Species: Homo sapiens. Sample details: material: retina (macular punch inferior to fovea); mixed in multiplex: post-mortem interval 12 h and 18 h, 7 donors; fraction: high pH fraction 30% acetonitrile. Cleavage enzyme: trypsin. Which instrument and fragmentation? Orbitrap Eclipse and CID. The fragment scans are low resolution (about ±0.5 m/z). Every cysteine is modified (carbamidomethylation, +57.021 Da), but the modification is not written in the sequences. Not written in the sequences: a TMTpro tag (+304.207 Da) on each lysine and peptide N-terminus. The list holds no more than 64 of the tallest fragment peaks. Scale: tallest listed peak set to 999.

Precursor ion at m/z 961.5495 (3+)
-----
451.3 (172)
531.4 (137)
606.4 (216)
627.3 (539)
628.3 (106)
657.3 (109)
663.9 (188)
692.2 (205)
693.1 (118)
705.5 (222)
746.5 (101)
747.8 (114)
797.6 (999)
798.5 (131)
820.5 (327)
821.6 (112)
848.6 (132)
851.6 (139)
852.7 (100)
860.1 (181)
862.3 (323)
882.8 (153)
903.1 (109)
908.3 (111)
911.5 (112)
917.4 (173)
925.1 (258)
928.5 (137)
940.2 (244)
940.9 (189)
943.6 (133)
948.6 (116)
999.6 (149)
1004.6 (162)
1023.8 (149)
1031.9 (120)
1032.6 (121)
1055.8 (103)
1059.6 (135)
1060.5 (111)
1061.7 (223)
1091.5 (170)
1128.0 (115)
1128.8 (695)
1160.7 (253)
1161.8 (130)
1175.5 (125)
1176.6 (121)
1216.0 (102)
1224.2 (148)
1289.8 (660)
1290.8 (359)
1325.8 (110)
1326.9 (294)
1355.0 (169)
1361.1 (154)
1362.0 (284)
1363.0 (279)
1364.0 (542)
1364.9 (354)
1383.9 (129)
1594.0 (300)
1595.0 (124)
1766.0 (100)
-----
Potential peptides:
#1 MGLVDQLVEPLGPGLKPPEER, 99%
Modified residues: only the fixed ones
Precursor error: +1.2 ppm
Bond coverage: 13 of 20
Order taken from the database: G2-L3, P10-L11, P13-L15, P17-E20
Marked peaks:
606.4 b3
627.3 y5
628.3 y5 M+1
705.5 b4
797.6 y12^2
820.5 b5
821.6 b5 M+1
862.3 y13^2
911.5 y14^2
948.6 b6
1059.6 y6
1060.5 y6 M+1
1061.7 b7
1128.8 b16^2
1160.7 b8
1161.8 b8 M+1
1224.2 y20^2
1289.8 b9
1290.8 b9 M+1
1326.9 y9
1355.0 b20^2
1383.9 y10
1594.0 y12
1595.0 y12 M+1